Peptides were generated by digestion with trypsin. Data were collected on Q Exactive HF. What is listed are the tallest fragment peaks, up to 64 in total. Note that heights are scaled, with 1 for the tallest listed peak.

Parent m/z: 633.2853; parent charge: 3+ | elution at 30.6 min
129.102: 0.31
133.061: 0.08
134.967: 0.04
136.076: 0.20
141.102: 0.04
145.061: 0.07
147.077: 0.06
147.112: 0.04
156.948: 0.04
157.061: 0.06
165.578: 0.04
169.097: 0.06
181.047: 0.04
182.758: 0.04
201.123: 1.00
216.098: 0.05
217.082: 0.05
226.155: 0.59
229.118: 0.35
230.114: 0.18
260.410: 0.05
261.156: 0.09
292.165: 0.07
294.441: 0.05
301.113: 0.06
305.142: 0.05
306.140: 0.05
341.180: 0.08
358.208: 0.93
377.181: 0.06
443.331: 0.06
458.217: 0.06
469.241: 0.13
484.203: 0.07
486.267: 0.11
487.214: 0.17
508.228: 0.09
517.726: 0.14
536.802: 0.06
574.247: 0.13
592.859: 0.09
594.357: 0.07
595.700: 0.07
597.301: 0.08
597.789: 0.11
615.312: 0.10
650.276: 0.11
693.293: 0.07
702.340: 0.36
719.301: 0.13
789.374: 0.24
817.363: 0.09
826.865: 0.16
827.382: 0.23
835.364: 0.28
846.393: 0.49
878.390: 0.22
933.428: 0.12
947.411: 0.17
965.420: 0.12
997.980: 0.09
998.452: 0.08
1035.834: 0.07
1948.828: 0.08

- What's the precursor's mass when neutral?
  The neutral mass is 1896.834 Da, from (m/z − 1.00728) × 3.

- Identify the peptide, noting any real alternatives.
  DLYKDGGESSGSSEQPKN
Confidence: near certain, 99%

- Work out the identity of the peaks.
  133.061: y1+
136.076: imm(Y)
145.061: SG internal
201.123: a2+
217.082: ES internal
226.155: PK internal
229.118: b2+
261.156: y2+
292.165: YK internal
341.180: y3-NH3+
358.208: y3+
469.241: y4-NH3+
486.267: y4+
517.726: b10-H2O++
597.301: y5-H2O+
615.312: y5+
702.340: y6+
789.374: y7+
835.364: y16++
846.393: y8+
878.390: b8+
933.428: y9+
947.411: b9-H2O+
965.420: b9+

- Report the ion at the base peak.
  It is a2+ at m/z 201.123: the first 2 residues (DL), charge 1+, minus CO.

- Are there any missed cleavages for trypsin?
  No cut occurred after K4 and K17, so the count is 2.

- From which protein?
  Heat shock protein SSC1, mitochondrial (SSC1, P83784), residues 631 to 648.

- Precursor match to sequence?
  The error is +0.2 ppm relative to the theoretical m/z of 633.2852.